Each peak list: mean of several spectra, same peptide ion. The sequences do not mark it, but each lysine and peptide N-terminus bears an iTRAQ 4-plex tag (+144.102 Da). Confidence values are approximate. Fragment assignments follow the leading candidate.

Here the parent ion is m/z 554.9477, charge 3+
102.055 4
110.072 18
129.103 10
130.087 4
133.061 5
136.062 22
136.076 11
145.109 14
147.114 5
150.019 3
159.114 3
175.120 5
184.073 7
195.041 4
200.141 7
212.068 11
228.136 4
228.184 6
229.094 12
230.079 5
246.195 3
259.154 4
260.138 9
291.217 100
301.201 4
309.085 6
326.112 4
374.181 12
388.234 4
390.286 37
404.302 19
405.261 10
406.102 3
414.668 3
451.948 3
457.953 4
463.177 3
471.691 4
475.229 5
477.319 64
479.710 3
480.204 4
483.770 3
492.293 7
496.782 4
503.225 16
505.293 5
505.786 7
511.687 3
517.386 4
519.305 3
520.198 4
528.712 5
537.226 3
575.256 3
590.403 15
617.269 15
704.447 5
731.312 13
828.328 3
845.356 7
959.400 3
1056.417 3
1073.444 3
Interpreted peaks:
291.217,y1 +K
390.286,y2 +V
477.319,y3 +S
590.403,y4 +L
704.447,y5 +N
260.138,b1 +D
374.181,b2 +N
503.225,b3 +E
617.269,b4 +N
731.312,b5 +N
845.356,b6 +N
959.400,b7 +N
1073.444,b8 +N
828.328,b6-NH3
1056.417,b8-NH3
475.229,a3
200.141,int(NL-CO)
228.136,int(NL)
229.094,int(NN)
102.055,imm. E
145.109,tag ion
Proposed peptides:
* DNENNNNNLSVK | 99%
PTMs: only the fixed ones | Formula: C61[13C]6H111N21[15N]2O26 | Calculated mass: 1661.8213 Da | Matched intensity: 58% | Order not fixed by the main ion series: none

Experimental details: Biological source: Plasmodium falciparum. Fragmentation technique: HCD.